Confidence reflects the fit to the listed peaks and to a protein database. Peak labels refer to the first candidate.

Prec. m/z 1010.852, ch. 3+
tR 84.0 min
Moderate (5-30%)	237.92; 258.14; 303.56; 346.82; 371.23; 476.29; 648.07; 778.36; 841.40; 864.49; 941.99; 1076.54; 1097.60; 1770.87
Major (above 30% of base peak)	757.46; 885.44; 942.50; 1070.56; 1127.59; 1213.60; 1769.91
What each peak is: 371.23 = int(LSGI), 778.36 = b7, 885.44 = y17²⁺, 941.99 = y18²⁺, 942.50 = y18²⁺+i, 1070.56 = y21²⁺, 1076.54 = y10, 1213.60 = y11
ID: ESSFDIVLSGIIPGSTTLHSADILAEMAR
Reliability: tentative, 60%
Precursor neutral mass: 3029.534 Da

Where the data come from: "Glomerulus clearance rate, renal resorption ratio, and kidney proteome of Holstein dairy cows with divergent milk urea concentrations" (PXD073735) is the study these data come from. The material is from Bos taurus. The sample: strain: German Holstein; material: kidney cortex and medulla; medium: total mixed ration, 15% crude protein. Proteins were proteolysed with trypsin. Source instrument: Q Exactive HF.